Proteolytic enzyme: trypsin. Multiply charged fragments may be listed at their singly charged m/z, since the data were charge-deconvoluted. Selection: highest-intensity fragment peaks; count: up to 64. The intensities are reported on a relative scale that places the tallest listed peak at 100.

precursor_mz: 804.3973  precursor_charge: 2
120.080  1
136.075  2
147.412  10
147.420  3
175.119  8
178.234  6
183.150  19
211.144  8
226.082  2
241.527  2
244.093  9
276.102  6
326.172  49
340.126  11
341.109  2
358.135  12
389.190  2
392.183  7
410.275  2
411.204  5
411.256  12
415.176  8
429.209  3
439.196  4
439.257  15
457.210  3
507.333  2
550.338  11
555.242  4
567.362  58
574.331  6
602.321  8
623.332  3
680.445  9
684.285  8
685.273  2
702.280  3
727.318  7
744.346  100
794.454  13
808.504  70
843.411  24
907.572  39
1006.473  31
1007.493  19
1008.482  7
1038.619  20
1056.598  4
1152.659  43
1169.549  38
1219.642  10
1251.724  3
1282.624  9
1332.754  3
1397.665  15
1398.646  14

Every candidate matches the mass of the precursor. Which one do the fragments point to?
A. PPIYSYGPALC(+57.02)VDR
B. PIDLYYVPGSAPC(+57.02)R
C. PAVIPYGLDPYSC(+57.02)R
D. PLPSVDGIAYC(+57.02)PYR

Answer: B
Count of matched b and y ions: 1 for A, 11 for B, 1 for C and 3 for D.

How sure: 0.99
Labelled peaks:
744.346: y7
326.172: b3
1169.549: y10
1006.473: y9
843.411: y8
183.150: a2
439.257: b4
1397.665: y12
1282.624: y11
175.119: y1
415.176: y3-NH3
602.321: b5
211.144: b2
392.183: int(DLY)
727.318: y7-NH3
555.242: int(DLYY)
136.075: immonium Y